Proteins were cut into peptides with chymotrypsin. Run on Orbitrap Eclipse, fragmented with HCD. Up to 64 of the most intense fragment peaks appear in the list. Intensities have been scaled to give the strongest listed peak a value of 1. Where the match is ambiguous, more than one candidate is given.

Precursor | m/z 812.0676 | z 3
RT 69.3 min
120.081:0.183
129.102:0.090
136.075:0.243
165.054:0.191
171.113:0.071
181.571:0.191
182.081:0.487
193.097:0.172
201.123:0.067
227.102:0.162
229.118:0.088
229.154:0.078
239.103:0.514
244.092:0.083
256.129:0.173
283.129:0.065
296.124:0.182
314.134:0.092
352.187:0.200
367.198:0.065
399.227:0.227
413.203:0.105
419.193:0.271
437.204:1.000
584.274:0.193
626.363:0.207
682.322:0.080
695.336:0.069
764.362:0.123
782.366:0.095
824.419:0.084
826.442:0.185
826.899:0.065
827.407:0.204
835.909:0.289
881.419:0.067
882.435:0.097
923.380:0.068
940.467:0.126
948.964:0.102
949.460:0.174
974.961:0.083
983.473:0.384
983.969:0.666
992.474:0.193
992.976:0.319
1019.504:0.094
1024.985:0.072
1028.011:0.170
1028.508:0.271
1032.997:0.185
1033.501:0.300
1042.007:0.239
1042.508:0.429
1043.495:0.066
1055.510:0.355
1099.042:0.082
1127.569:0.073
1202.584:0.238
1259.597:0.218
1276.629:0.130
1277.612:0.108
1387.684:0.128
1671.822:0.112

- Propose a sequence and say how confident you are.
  {"EIRVQAENDFGKGPEPESVIGY": 0.99}

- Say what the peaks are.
  120.081 = immonium F, 136.075 = immonium Y, 171.113 = int IG, 182.081 = y1, 227.102 = int PE, 239.103 = y2, 244.092 = int EN, 296.124 = int PES-H2O, 314.134 = int PES, 352.187 = y3, 413.203 = int PESV, 626.363 = b5, 826.442 = b7, 826.899 = b15-H2O 2+, 827.407 = b15-NH3 2+, 835.909 = b15 2+, 948.964 = b17 2+, 949.460 = b17 2+ isotope, 983.473 = b18-H2O 2+, 983.969 = b18-NH3 2+, 992.474 = b18 2+, 992.976 = b18 2+ isotope, 1032.997 = b19-H2O 2+, 1033.501 = b19-NH3 2+, 1042.007 = b19 2+, 1042.508 = b19 2+ isotope, 1055.510 = b9, 1202.584 = b10, 1259.597 = b11, 1387.684 = b12

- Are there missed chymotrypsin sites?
  1 in total, after F10.

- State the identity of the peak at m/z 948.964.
  m/z 948.964 corresponds to b17 2+, i.e. the first 17 residues (EIRVQAENDFGKGPEPE), charge 2+.

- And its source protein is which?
  Neurofascin (NFASC, O94856), residues 798 to 819.

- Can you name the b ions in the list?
  b5, b7, b9, b10, b11, b12, b15, b17, b18 and b19.